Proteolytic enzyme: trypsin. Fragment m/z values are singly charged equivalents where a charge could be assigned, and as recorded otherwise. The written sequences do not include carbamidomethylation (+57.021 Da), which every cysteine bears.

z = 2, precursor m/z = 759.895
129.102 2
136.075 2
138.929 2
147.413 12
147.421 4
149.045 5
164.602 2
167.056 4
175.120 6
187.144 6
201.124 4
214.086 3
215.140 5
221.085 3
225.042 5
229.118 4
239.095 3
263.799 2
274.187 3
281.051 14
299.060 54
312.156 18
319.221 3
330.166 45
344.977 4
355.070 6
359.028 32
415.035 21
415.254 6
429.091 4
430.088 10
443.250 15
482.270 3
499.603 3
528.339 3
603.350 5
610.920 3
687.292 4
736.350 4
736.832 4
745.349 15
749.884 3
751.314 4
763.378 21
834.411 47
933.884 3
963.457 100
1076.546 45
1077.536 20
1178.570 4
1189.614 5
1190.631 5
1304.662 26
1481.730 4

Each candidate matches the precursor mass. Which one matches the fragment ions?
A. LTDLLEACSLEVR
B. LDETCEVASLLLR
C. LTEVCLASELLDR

LTDLLEACSLEVR, listed as A.

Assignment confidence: secure, 99%
Explained peaks: 963.46 y_8, 834.41 y_7, 330.17 b_3, 1076.55 y_9, 1304.66 y_11, 763.38 y_6, 312.16 b_3-H2O, 443.25 b_4, 175.12 y_1, 415.25 a_4, 187.14 a_2, 603.35 y_5, 215.14 b_2, 1189.61 y_10, 229.12 internal DL, 201.12 internal SL, 274.19 y_2